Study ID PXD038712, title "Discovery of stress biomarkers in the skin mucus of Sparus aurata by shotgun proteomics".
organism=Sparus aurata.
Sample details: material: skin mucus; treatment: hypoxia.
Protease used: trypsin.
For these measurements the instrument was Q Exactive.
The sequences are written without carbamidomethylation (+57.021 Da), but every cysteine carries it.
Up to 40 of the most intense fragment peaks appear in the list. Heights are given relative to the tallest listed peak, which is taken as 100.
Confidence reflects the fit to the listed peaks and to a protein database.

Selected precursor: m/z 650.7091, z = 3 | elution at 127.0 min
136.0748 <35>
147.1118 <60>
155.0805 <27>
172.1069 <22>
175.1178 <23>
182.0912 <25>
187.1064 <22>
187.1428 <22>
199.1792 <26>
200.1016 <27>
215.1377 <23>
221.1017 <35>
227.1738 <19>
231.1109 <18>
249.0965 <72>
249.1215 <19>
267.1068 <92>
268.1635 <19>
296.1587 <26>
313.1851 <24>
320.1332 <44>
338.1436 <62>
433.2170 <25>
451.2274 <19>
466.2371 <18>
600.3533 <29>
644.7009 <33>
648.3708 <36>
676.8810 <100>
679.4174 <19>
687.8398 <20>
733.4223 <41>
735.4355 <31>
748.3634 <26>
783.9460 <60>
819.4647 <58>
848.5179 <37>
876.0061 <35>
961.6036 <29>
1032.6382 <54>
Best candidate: QALATIGPISVAIDATRPR (0.90)
Formula: C85H148N26O26 | Theoretical neutral mass: 1949.1058 Da | Matched intensity: 39% | Residues whose order the peaks leave open: Q1-A2, P8-D14, A15-P18
Annotation: 172.1069 = a2; 175.1178 = y1; 182.0912 = b2-H2O; 200.1016 = b2; 268.1635 = internal IGP; 296.1587 = b3-NH3; 313.1851 = b3; 600.3533 = y5; 644.7009 = precursor-H2O³⁺; 648.3708 = y12²⁺; 676.8810 = y13²⁺; 733.4223 = y14²⁺; 783.9460 = y15²⁺; 819.4647 = y16²⁺; 876.0061 = y17²⁺